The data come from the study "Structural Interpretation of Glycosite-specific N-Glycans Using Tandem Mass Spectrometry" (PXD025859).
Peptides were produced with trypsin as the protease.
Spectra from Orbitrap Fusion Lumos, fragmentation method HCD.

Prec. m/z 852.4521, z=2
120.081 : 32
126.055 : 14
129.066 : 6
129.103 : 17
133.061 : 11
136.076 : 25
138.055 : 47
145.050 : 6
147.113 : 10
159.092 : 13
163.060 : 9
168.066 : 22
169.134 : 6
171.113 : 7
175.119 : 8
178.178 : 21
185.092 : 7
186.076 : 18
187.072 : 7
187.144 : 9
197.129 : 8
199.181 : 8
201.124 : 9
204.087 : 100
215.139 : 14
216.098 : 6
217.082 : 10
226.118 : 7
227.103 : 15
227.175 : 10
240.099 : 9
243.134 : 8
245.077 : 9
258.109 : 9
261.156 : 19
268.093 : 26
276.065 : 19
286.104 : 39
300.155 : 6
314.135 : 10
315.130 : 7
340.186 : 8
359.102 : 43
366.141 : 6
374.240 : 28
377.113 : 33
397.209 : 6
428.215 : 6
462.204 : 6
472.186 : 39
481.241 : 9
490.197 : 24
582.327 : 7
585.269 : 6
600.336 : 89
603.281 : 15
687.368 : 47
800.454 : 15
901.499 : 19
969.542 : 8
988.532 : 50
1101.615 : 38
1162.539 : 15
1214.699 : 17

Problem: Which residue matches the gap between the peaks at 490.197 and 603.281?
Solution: The residue matching the gap of 113.084 is leucine or isoleucine (L/I), residue mass 113.084.

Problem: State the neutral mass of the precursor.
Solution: 1702.890 Da [(m/z − 1.00728) × 2].

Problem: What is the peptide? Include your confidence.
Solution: N[+0.9840]C[+57.0215]TLLLSTLSPELGGK (almost certain)

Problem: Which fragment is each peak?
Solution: y6+ 600.336, y10+ 988.532, y7+ 687.368, b3-H2O+ 359.102, b4-H2O+ 472.186, y11+ 1101.615, b3+ 377.113, y4+ 374.240, b4+ 490.197, y3+ 261.156, y9+ 901.499, b2+ 276.065, y12+ 1214.699, y1-H2O+ 129.103, b5+ 603.281, y8+ 800.454, int PE 227.103, int TL 215.139, y1+ 147.113, int LL 227.175, int SPE 314.135, int LS 201.124, int TL-CO 187.144, int LL-CO 199.181, int TL-H2O 197.129, int EL 243.134, int PEL 340.186, int SP 185.092, int LG 171.113, y6-H2O+ 582.327, int ELG 300.155, int PELG 397.209, a4+ 462.204, b5-H2O+ 585.269

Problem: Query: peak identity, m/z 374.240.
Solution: The ion y4+ accounts for m/z 374.240: the last 4 residues (LGGK), charge 1+.

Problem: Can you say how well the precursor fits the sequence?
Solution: The calculated m/z is 852.4478, so the error is +5.0 ppm.